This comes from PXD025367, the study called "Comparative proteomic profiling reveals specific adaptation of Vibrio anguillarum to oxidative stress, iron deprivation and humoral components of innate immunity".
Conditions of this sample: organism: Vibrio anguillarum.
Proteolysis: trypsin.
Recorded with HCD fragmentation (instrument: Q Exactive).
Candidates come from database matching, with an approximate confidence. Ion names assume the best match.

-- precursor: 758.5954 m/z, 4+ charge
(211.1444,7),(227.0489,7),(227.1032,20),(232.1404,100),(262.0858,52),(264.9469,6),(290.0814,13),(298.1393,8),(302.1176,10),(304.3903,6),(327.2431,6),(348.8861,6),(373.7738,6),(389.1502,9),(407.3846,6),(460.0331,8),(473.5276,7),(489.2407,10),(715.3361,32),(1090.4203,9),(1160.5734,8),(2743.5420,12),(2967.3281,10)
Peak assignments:
ion	m/z
y2+	232.1404
b2+	262.0858
y7+	715.3361
internal PE	227.1032
internal C[Carbamidomethyl]E	290.0814
y5+	489.2407
internal C[Carbamidomethyl]EV	389.1502
internal PEA	298.1393
internal LP	211.1444
Assignment: TC[Carbamidomethyl]MVSGWSNHLPIC[Carbamidomethyl]EVVSC[Carbamidomethyl]VPEAADGR
Match confidence: 0.60
Neutral mass: 3030.352 Da